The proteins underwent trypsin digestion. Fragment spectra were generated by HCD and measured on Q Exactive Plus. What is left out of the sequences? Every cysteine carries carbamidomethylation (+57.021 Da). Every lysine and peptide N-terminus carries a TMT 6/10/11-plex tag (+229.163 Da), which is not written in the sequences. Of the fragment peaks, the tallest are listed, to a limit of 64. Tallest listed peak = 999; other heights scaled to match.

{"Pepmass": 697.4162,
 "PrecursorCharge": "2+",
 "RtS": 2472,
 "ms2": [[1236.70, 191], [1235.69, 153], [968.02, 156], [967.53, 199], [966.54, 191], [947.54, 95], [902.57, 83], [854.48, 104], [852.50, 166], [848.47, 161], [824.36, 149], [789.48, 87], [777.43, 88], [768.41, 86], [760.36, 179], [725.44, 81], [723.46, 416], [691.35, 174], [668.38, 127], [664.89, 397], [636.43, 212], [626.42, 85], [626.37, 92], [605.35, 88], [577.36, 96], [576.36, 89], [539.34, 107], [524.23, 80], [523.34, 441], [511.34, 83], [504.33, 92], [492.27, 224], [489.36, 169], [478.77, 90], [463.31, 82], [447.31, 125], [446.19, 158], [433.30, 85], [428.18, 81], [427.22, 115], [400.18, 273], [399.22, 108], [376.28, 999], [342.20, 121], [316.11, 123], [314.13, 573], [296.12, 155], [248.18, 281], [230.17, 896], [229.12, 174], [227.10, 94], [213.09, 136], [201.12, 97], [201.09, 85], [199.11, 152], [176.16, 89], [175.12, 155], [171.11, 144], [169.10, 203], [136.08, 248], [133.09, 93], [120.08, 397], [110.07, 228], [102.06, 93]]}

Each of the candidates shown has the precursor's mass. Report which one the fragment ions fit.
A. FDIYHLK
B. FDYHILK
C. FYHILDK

Select A (FDIYHLK). Compare the matched b and y ions: 8 for A, 4 for B and 1 for C.

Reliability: firm
Fragment assignments:
ion	m/z
immonium H	110.07
immonium F	120.08
immonium Y	136.08
cleaved tag	230.17
y1	376.28
y2	489.36
b2	492.27
a3	577.36
b3	605.35
y3	626.42
b4	768.41
y4	789.48
y5	902.57